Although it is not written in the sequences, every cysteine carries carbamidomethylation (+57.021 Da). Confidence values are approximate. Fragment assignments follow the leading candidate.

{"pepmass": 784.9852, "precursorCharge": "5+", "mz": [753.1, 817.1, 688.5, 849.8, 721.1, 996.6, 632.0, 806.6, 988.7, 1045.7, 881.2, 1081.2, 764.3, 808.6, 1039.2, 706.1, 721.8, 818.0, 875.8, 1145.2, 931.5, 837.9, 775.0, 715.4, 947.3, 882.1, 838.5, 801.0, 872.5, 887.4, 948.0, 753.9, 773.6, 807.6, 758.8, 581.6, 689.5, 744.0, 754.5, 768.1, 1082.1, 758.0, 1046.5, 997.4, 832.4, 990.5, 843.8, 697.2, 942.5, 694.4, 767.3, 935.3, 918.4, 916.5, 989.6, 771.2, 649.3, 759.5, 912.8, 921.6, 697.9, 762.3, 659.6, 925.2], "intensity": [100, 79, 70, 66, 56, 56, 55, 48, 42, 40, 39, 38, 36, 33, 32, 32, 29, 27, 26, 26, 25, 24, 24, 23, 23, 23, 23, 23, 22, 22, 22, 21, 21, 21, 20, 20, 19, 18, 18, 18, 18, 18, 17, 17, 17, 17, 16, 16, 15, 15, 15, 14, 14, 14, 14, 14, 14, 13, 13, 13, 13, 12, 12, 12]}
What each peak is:
mz,ion
632.0,y12^2+
688.5,y13^2+ +I
753.1,y14^2+ +E
817.1,y15^2+ +Q
916.5,y17^2+ +AQ
694.4,b6
706.1,b12^2+
988.7,b17^2+
1045.7,b18^2+ +N
1081.2,b19^2+ +A
721.1,b19^3+
1145.2,b20^2+ +Q
849.8,b22^3+ +QE
918.4,b8-17 or y25^3+
Putative peptide: DLHEQALQFSQLLSHLDNAQQEITTTLGAHGDMMK [almost certain]
Modified residues: none | Molecular formula: C167H266N48O57S2 | Monoisotopic mass: 3919.8833 Da | Share of listed intensity explained: 38% | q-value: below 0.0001 | Observed mass: 3919.890 Da

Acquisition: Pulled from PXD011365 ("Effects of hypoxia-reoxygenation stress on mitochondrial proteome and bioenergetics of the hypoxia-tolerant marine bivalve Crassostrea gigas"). This one is from Magallana gigas. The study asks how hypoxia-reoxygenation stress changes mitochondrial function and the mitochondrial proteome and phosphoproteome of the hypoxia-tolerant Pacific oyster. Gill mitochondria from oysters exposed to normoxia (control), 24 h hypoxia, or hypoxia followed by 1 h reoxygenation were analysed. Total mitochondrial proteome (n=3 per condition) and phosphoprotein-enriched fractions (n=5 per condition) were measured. Experimental condition: material: gill mitochondria; extract: phosphoprotein-enriched mitochondrial proteins. The proteins had been digested by trypsin. Fragment masses are of low resolution, good to about 0.5 m/z.